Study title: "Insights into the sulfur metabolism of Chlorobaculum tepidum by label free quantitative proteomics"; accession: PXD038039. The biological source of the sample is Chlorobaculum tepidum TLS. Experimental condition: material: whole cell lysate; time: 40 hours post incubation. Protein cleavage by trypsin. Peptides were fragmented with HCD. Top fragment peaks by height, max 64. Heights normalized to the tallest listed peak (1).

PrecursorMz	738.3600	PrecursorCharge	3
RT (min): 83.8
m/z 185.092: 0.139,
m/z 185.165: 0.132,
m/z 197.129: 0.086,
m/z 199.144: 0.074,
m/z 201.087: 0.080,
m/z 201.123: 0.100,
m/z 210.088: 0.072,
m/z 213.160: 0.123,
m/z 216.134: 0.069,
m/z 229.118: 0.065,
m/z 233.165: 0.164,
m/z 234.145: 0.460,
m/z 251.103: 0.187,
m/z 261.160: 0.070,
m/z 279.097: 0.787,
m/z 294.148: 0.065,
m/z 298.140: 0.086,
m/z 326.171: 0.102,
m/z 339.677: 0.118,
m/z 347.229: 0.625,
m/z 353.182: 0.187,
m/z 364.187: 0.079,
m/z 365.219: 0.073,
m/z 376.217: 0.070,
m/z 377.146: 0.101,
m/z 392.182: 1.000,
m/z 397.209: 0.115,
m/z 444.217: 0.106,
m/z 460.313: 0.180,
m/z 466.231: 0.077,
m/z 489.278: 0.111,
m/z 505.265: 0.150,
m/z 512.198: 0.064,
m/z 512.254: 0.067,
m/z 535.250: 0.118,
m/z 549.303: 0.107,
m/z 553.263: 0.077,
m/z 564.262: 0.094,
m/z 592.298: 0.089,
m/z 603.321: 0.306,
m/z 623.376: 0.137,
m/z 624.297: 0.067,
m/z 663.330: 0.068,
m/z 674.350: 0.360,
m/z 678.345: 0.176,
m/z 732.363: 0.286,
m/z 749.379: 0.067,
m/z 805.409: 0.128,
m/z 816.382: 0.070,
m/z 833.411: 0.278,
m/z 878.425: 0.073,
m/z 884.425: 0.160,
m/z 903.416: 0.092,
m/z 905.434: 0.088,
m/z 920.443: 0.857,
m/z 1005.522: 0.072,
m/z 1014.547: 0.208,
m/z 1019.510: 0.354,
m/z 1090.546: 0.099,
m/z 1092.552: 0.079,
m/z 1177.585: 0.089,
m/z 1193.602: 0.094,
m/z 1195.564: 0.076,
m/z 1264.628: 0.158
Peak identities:
| m/z | ion |
|---|---|
| 489.28 | y5 |
| 603.32 | y6 +N |
| 732.36 | y7 +E |
| 833.41 | y8 +T |
| 920.44 | y9 +S |
| 1019.51 | y10 +V |
| 1090.55 | y11 +A |
| 1177.59 | y12 +S |
| 201.09 | b2 +EA |
| 298.14 | b3 +P |
| 553.26 | b6 +SPA |
| 749.38 | b8 +PV |
| 878.43 | b9 +E |
| 816.38 | y8-NH3 |
| 903.42 | y9-NH3 |
| 624.30 | y13-NH3++ |
| 535.25 | b6-H2O |
| 326.17 | int. PVE |
| 353.18 | int. APSP |
| 365.22 | int. PAPV |
| 397.21 | int. APVE |
| 549.30 | int. PSPAPV |
Best candidate: EAPSPAPVEASSAVSTENGSGIR
Match confidence: secure, 99%
Alternative assignments: nothing close
PTMs: none | Chemical formula: C91H149N27O37 | Calculated mass: 2212.0608 Da | Precursor mass error: -1.2 ppm | Explained intensity: 34% | Backbone bonds with an ion: 13 of 22 | Source protein: Uncharacterized protein (CT1940, Q8KB51) | Precursor neutral mass: 2212.058 Da | Stretches of unproven order: E1-A2, S4-A6, P7-V8, A10-S11, G19-R23